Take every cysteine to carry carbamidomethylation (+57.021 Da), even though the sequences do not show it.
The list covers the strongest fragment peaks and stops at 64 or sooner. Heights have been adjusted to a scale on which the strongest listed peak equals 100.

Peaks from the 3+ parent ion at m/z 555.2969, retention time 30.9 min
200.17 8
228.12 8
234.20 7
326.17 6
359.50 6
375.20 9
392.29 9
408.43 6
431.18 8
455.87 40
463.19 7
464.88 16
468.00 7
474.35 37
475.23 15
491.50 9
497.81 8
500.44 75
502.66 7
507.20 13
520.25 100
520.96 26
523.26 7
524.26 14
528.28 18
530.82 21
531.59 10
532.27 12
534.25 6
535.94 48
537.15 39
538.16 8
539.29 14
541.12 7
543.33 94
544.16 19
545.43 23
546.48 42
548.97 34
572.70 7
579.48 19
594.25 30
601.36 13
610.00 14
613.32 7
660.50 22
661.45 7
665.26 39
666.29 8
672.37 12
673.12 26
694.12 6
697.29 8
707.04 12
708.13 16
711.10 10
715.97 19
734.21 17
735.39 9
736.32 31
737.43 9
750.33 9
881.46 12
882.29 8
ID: LSETAVLTLAASDGTSK, probability 99%
Elemental formula: C70H122N18O28
Monoisotopic mass: 1662.8676 Da
Mass error: +0.8 ppm
Matched intensity: 36%
Bonds covered: 9 of 16
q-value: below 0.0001
What each peak is:
200.17 8 none
228.12 8 none
234.20 7 y2+
326.17 6 none
359.50 6 none
375.20 9 y4-NH3+
392.29 9 y4+
408.43 6 b8++
431.18 8 b4+
455.87 40 b9-H2O++
463.19 7 none
464.88 16 b9++
468.00 7 none
474.35 37 none
475.23 15 none
491.50 9 b10-H2O++
497.81 8 none
500.44 75 b10++
502.66 7 none
507.20 13 y5+
520.25 100 none
520.96 26 none
523.26 7 y11-H2O++
524.26 14 none
528.28 18 none
530.82 21 none
531.59 10 none
532.27 12 y11++
534.25 6 none
535.94 48 b11++
537.15 39 none
538.16 8 none
539.29 14 none
541.12 7 none
543.33 94 none
544.16 19 none
545.43 23 none
546.48 42 none
548.97 34 none
572.70 7 none
579.48 19 b12++
594.25 30 y6+
601.36 13 b6+
610.00 14 none
613.32 7 none
660.50 22 none
661.45 7 none
665.26 39 y7+
666.29 8 y7+ isotope
672.37 12 none
673.12 26 none
694.12 6 none
697.29 8 none
707.04 12 b15-H2O++
708.13 16 none
711.10 10 none
715.97 19 b15++
734.21 17 none
735.39 9 none
736.32 31 y8+
737.43 9 y8+ isotope
750.33 9 none
881.46 12 none
882.29 8 none

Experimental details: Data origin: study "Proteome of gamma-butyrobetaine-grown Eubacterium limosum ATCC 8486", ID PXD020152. The sample analysed here came from Eubacterium limosum. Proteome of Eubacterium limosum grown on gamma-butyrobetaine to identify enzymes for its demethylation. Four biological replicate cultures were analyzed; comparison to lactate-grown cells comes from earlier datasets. Protein digestion was performed with trypsin. Instrument for these spectra: Orbitrap Fusion. Expect fragment mass errors of up to 0.5 m/z.